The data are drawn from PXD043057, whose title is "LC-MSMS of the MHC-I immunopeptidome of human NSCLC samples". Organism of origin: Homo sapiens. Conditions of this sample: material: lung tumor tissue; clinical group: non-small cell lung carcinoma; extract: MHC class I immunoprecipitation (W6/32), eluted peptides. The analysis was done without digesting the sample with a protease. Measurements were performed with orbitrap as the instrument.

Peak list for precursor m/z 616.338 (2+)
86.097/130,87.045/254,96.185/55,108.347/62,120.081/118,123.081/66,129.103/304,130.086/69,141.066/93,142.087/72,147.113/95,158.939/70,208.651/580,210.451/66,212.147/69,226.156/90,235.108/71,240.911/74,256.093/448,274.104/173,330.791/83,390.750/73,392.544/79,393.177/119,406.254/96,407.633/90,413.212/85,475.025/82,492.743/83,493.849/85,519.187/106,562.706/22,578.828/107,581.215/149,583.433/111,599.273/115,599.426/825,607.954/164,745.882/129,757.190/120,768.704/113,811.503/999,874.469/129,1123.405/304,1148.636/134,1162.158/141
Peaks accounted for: {"147.11": "y1", "599.43": "y5", "811.50": "y7", "406.25": "y7(2+)", "274.10": "b3", "129.10": "y1-H2O", "130.09": "y1-NH3", "141.07": "b2-H2O", "256.09": "b3-H2O", "226.16": "int(PK)", "120.08": "F immonium"}
Interpretation: GTDFPDPKVKK
Confidence: fairly confident
Mods: none | Calculated mass: 1230.6608 Da | Bond coverage: 4 of 10 | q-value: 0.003 | Source protein: F-box only protein 6 (FBXO6, Q9NRD1) | Taxon: Homo sapiens | Neutral mass: 1230.661 Da | Order not fixed by the main ion series: G1-D3, P5-D6, P7-K10